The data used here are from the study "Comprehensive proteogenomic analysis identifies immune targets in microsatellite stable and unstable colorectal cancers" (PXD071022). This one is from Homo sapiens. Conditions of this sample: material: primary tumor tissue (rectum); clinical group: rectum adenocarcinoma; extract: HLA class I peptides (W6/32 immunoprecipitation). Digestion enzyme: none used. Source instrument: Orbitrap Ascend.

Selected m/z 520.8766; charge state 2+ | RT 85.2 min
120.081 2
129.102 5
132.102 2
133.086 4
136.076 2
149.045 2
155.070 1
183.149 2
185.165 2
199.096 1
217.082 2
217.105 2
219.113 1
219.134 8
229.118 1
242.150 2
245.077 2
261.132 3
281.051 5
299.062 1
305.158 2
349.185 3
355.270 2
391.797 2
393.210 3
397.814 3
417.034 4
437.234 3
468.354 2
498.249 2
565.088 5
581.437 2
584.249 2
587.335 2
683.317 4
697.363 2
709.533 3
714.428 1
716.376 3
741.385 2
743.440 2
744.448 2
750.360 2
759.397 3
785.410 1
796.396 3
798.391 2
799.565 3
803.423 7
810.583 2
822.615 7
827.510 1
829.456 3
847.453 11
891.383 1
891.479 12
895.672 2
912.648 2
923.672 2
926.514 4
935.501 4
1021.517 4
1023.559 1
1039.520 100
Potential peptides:
* KIIKIIITV, 0.90
Modifications: none | Molecular formula: C51H97N11O11 | Theoretical neutral mass: 1039.7369 Da | Mass error: +1.7 ppm | Share of listed intensity explained: 10% | Backbone bonds with an ion: 6 of 8 | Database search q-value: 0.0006 | From protein: Plectin (PLEC, Q15149) | Residues: 3091-3099
Fragment matches:
219.134  y_2
355.270  b_3
709.533  b_6
799.565  y_7
822.615  b_7
895.672  a_8
912.648  y_8
923.672  b_8